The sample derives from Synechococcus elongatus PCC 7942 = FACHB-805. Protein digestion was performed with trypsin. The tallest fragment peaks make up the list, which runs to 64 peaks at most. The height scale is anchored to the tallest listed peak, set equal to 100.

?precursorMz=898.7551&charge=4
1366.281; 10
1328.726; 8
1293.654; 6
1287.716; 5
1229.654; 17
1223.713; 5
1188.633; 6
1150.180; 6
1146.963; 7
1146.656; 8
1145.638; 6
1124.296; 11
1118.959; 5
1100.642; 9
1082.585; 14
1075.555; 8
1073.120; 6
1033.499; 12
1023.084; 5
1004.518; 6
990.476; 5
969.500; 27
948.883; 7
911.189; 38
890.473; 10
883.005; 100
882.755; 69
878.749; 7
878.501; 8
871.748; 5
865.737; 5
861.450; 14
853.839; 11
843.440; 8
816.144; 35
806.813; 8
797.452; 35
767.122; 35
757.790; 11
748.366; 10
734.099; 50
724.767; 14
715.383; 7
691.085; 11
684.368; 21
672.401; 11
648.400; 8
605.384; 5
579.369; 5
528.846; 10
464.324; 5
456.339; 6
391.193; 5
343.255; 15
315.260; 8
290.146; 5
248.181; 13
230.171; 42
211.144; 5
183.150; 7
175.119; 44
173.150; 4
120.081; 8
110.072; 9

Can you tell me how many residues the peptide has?
Its length is 25 residues.

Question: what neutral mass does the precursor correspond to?
Neutral mass: 3590.991 Da; formula: (m/z − 1.00728) × 4.

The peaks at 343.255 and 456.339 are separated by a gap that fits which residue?
Difference 113.084, in line with leucine or isoleucine (L/I) (residue mass 113.084).

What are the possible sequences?
(tmt)-LINK(tmt)ETGEIK(tmt)EQEVFIGDLPLM(ox)TDR (99%)

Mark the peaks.
* 883.005 = precursor-CH4SO++++ isotope
* 882.755 = precursor-CH4SO++++
* 734.099 = b13+++
* 175.119 = y1
* 230.171 = cleaved tag
* 911.189 = b18+++
* 797.452 = y7-CH4SO
* 767.122 = b14+++
* 816.144 = b15+++
* 969.500 = y9-CH4SO
* 684.368 = y6-CH4SO
* 1229.654 = y11-CH4SO
* 343.255 = b1
* 861.450 = y7
* 1082.585 = y10-CH4SO
* 1033.499 = y9
* 853.839 = b16+++
* 691.085 = b12+++
* 672.401 = b8++
* 528.846 = b5++
* 748.366 = y6
* 1366.281 = b18++
* 1100.642 = b13++
* 120.081 = immonium F
* 648.400 = b11+++
* 843.440 = y7-H2O
* 1328.726 = y12-CH4SO
* 315.260 = a1
* 948.883 = b19+++
* 183.150 = int LP-CO
* 1150.180 = b14++
* 456.339 = b2
* 1293.654 = y11
* 579.369 = b6++
* 290.146 = y2
* 605.384 = b10+++
* 464.324 = b4++
* 391.193 = y3
* 1223.713 = b15++
* 211.144 = int LP

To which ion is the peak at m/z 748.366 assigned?
What appears at m/z 748.366 is y6, namely the last 6 residues (PLMTDR), charge 1+.

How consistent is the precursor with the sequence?
Referenced to the computed m/z of 898.7532, the error is +2.1 ppm.

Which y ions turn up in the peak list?
y1, y2, y3, y6, y7, y9 and y11.

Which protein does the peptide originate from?
DNA-directed RNA polymerase subunit beta (rpoB, Q31N17), residues 88 to 112; the same sequence is also encoded elsewhere (other genes: 1).